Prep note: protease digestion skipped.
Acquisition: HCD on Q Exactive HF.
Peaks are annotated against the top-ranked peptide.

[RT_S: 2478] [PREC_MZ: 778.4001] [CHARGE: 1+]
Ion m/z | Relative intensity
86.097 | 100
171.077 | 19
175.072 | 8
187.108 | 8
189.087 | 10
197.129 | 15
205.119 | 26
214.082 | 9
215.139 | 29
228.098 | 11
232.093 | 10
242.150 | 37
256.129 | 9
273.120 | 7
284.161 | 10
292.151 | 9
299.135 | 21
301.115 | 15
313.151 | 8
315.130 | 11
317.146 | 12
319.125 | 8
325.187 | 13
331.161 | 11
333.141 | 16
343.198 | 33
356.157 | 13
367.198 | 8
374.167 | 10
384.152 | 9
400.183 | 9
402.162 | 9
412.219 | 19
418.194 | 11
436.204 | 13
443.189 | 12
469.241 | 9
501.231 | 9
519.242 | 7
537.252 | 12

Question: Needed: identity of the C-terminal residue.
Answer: Residue: valine (V).

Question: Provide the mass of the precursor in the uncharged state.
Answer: The expression (m/z − 1.00728) × 1 evaluates to 777.393 Da.

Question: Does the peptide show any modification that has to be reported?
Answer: The answer is no.

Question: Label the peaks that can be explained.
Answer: 86.097 -> imm. L/I; 171.077 -> int. TS-H2O; 175.072 -> int. SS; 187.108 -> y2-H2O; 189.087 -> int. TS; 197.129 -> int. IT-H2O; 205.119 -> y2; 214.082 -> int. SGS-H2O; 215.139 -> int. IT; 232.093 -> int. SGS; 242.150 -> b3; 292.151 -> y3; 319.125 -> int. SGSS; 325.187 -> b4-H2O; 331.161 -> y4-H2O; 333.141 -> int. TSGS; 343.198 -> b4; 412.219 -> b5-H2O; 418.194 -> y5-H2O; 436.204 -> y5; 469.241 -> b6-H2O; 519.242 -> y6-H2O; 537.252 -> y6

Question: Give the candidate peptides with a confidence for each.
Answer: GAITSGSSV
Posterior probability: 0.99

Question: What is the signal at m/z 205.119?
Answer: The annotation at m/z 205.119 is y2, which stands for the last 2 residues (SV), charge 1+.

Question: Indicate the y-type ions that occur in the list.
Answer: y2, y3, y5 and y6.

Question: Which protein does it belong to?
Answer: Unconventional myosin-X (MYO10, Q9HD67), residues 1099 to 1107.